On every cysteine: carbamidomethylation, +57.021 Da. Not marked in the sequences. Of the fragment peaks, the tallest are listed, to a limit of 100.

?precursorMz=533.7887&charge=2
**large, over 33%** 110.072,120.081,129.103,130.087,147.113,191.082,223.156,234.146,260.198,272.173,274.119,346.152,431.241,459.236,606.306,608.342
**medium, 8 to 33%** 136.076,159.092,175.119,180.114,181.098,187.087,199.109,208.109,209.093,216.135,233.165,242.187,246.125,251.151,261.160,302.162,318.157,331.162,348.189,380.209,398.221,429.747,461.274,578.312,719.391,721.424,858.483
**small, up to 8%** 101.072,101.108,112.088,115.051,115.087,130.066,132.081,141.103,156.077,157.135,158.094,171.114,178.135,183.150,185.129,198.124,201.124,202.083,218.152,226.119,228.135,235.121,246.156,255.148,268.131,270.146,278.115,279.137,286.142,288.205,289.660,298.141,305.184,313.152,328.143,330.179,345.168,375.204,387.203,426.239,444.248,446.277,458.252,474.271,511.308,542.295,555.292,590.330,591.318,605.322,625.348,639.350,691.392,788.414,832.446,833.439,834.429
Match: [-17.0265]-QPHIFLNSK
Confidence: very high
PTMs: cyclisation to pyroglutamate on the N-terminus; Elemental formula: C50H75N13O13; Theoretical neutral mass: 1065.5607 Da; Bond coverage: 7 of 8; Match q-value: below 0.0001
Interpreted peaks: 147.113 y1; 234.146 y2; 348.189 y3; 461.274 y4; 608.342 y5; 721.424 y6; 858.483 y7; 429.747 y7(2+); 209.093 b2; 346.152 b3; 459.236 b4; 606.306 b5; 719.391 b6; 833.439 b7; 129.103 y1-H2O; 130.087 y1-NH3; 216.135 y2-H2O; 330.179 y3-H2O; 331.162 y3-NH3; 444.248 y4-NH3; 590.330 y5-H2O; 591.318 y5-NH3; 191.082 b2-H2O; 328.143 b3-H2O; 181.098 a2; 318.157 a3; 431.241 a4; 578.312 a5; 691.392 a6; 202.083 internal NS; 223.156 internal HI-CO; 228.135 internal LN; 233.165 internal IF-CO; 235.121 internal PH; 251.151 internal HI; 261.160 internal IF; 375.204 internal FLN; 398.221 internal HIF; 511.308 internal HIFL; 101.072 imm. Q; 101.108 imm. K; 110.072 imm. H; 120.081 imm. F

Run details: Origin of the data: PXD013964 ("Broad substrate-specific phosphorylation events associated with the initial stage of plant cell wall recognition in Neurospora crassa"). The sample comes from Neurospora crassa. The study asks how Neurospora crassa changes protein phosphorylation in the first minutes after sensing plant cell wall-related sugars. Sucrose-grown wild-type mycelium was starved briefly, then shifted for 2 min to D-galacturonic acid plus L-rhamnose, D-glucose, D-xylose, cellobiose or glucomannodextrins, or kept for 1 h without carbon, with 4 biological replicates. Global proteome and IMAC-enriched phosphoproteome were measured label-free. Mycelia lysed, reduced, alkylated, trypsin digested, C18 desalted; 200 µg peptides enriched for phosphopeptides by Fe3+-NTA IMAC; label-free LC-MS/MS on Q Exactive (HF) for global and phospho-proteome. Recorded for this sample: strain: FGSC 2489; genotype: wild type; medium: Vogel's salts, pre-grown on 2% sucrose; treatment: D-xylose; dose: 2 mM; time: 2 minute. The proteins underwent trypsin digestion.